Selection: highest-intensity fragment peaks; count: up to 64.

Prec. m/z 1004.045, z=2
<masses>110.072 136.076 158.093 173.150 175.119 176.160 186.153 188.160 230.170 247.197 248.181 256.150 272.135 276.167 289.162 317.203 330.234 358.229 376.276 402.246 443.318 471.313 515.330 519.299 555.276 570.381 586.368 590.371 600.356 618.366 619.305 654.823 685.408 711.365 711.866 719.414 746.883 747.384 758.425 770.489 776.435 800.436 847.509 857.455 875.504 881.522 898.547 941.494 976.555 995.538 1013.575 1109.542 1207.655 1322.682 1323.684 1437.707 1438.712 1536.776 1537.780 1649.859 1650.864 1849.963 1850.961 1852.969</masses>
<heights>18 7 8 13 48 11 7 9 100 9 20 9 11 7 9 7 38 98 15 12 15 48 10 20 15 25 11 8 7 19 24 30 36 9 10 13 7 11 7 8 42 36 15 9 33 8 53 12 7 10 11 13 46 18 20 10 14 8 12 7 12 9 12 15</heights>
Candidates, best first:
- [+229.1629]-QLVDDGHDQALAILNR (confidence 0.99)
Elemental formula: C83[13C]4H144N25[15N]O28
Intensity explained: 73%
Bonds covered: 15 of 15
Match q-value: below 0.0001
Residues whose order the peaks leave open: none
Peak labels: 110.072 is immonium H | 158.093 is y1-NH3 | 175.119 is y1 | 230.170 is whole tag | 272.135 is y2-NH3 | 289.162 is y2 | 330.234 is a1 | 358.229 is b1 | 402.246 is y3 | 443.318 is a2 | 471.313 is b2 | 515.330 is y4 | 555.276 is b8²⁺ | 570.381 is b3 | 586.368 is y5 | 619.305 is b9²⁺ | 654.823 is b10²⁺ | 685.408 is b4 | 711.365 is b11²⁺ | 711.866 is b11²⁺ M+1 | 746.883 is b12²⁺ | 747.384 is b12²⁺ M+1 | 770.489 is y7 | 800.436 is b5 | 857.455 is b6 | 881.522 is y8-NH3 | 898.547 is y8 | 995.538 is parent-NH3²⁺ | 1013.575 is y9 | 1109.542 is b8 | 1207.655 is y11 | 1322.682 is y12 | 1323.684 is y12 M+1 | 1437.707 is y13 | 1438.712 is y13 M+1 | 1536.776 is y14 | 1537.780 is y14 M+1 | 1649.859 is y15 | 1650.864 is y15 M+1

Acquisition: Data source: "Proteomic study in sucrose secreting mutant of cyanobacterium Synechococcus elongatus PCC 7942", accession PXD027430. The sample analysed here came from Synechococcus elongatus PCC 7942 = FACHB-805. The sample: strain: PCC 7942. The digest was prepared with trypsin. Note that the instrument was Q Exactive HF.